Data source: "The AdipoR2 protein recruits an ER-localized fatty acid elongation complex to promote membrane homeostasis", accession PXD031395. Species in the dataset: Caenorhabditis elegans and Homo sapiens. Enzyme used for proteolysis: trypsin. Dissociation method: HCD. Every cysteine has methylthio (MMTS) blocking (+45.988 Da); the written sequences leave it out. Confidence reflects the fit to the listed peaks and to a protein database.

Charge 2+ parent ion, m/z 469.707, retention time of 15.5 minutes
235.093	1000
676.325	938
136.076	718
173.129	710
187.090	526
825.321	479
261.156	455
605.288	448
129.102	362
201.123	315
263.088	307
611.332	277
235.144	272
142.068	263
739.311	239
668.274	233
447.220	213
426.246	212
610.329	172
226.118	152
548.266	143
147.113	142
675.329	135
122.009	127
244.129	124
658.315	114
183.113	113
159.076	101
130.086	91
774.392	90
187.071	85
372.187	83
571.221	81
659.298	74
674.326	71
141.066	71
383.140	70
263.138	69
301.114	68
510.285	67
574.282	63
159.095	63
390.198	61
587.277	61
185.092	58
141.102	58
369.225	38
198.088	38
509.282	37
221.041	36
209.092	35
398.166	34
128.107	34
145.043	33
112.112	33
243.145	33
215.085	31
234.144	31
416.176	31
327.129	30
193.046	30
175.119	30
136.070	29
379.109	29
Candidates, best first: {"LCAGTGENK": "99%"}
Modified residues: only the fixed ones
Molecular formula: C36H63N11O14S2
Monoisotopic mass: 937.3997 Da
Matched intensity: 50%
Bonds covered: 8 of 8
From protein: Lactotransferrin (LTF, P02788)
Protein positions: 191-199
Organism: Homo sapiens
Neutral mass: 937.399 Da
Residues the ladder does not order: none
Fragment annotation: 129.10 -> y1-H2O | 130.09 -> y1-NH3 | 141.07 -> int. GT-H2O | 147.11 -> y1 | 159.08 -> int. GT | 187.07 -> int. GE | 193.05 -> int. CA-CO | 221.04 -> int. CA | 235.09 -> a2 | 243.15 -> y2-H2O | 244.13 -> y2-NH3 | 261.16 -> y2 | 263.09 -> b2 | 301.11 -> int. GEN | 372.19 -> y3-H2O | 379.11 -> int. CAGT | 390.20 -> y3 | 447.22 -> y4 | 548.27 -> y5 | 587.28 -> y6-H2O | 605.29 -> y6 | 658.32 -> y7-H2O | 659.30 -> y7-NH3 | 676.33 -> y7 | 825.32 -> y8